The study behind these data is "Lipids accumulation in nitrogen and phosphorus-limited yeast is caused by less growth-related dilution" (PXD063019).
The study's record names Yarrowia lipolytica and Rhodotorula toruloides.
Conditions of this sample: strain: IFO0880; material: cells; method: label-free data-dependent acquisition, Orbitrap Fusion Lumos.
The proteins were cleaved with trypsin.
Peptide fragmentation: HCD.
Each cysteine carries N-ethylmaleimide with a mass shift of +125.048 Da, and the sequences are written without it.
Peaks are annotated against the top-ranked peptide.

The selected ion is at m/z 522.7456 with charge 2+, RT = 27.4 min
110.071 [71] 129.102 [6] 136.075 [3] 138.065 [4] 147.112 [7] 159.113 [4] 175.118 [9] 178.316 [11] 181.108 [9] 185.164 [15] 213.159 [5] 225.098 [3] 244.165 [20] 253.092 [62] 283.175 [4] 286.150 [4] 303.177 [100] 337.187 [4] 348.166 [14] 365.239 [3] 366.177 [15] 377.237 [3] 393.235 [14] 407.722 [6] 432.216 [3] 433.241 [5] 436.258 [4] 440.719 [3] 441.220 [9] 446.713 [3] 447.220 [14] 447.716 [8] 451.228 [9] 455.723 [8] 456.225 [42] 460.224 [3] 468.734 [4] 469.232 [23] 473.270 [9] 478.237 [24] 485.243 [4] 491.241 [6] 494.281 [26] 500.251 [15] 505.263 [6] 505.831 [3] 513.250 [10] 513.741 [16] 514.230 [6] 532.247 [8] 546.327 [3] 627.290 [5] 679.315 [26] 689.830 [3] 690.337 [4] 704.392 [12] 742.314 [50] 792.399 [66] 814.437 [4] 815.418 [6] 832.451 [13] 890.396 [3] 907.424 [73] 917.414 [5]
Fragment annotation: 175.12 y1, 303.18 y2, 532.25 y4, 679.32 y5, 792.40 y6, 907.42 y7, 253.09 b2, 366.18 b3, 513.25 b4, 627.29 b5, 742.31 b6, 286.15 y2-NH3, 890.40 y7-NH3, 348.17 b3-H2O, 225.10 a2, 513.74 prec-H2O^2+, 514.23 prec-NH3^2+, 110.07 imm. H
Peptide call: HDLFNDQR, probability 0.99
Molecular formula: C44H65N15O15
Theoretical neutral mass: 1043.4785 Da
Intensity explained: 57%
Bond coverage: 7 of 7
Order not fixed by the main ion series: none
Another precursor seems to contribute: VIQSAISQAK (2+), giving 147.11 y1, 213.16 b2, 433.24 y4, 546.33 y5, 704.39 y7, 832.45 y8